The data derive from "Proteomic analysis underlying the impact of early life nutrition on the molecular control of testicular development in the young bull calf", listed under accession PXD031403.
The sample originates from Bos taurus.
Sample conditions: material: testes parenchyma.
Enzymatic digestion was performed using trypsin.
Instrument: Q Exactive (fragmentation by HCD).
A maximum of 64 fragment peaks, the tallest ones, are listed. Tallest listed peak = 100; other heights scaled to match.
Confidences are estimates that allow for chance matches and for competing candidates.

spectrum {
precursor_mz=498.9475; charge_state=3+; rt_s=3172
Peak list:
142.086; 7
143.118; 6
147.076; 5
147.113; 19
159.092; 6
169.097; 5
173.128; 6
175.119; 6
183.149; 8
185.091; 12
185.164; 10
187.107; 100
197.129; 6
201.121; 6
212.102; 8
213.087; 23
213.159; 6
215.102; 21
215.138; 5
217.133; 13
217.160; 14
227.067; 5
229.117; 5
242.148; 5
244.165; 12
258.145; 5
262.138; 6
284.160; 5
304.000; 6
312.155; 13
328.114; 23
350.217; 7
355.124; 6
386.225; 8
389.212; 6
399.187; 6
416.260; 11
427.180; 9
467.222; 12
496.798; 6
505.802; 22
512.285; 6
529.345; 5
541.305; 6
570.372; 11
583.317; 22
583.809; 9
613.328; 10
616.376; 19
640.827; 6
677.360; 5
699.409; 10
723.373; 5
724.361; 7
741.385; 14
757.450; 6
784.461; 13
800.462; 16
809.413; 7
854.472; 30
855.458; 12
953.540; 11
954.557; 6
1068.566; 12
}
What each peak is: 147.113 [y1] | 244.165 [y2] | 570.372 [y5] | 699.409 [y6] | 800.462 [y7] | 505.802 [y9(2+)] | 496.798 [y9-H2O(2+)] | 355.124 [b3-NH3] | 467.222 [b4-H2O] | 677.360 [b6-H2O]
Assignment: QNELPLTEAVRPK
Estimated probability: 99%
Alternatives: none found
Modifications: none | Monoisotopic mass: 1493.8202 Da | Explained intensity: 16% | Backbone bonds with an ion: 6 of 12 | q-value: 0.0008 | Source protein: Synapse-associated protein 1 (SYAP1, G5E547) | Protein positions: 241-253 | Order not fixed by the main ion series: Q1-L4, P5-L6, A9-R11